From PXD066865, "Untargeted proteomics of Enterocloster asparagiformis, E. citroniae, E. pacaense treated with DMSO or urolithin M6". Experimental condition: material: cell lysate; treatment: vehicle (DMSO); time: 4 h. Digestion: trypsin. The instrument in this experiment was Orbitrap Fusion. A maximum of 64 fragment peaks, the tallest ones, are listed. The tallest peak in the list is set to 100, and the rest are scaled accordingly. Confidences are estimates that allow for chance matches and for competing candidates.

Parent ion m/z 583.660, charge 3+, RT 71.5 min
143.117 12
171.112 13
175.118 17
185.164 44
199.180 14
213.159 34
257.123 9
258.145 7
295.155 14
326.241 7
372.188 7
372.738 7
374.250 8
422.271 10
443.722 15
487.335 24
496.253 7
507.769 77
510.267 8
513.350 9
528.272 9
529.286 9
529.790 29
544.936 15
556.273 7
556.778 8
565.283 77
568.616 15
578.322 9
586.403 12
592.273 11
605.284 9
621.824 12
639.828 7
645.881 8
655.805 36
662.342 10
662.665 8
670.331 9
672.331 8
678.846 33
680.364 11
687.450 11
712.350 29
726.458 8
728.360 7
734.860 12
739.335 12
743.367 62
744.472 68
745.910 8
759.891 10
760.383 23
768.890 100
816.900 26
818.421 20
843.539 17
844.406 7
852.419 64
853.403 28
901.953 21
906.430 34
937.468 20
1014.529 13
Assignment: TNDKAAAAYVGTVIAKR
Probability correct: 0.99
Elemental formula: C76H129N23O24
Share of listed intensity explained: 24%
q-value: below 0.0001
Assigned peaks: 744.472 [y7], 743.367 [b8], 906.430 [b9], 487.335 [y4], 175.118 [y1], 843.539 [y8], 586.403 [y5], 687.450 [y6], 422.271 [y8(2+)], 645.881 [y13(2+)], 672.331 [b7], 726.458 [y7-H2O], 374.250 [y3], 372.738 [y7(2+)], 258.145 [VGT internal], 372.188 [b8(2+)]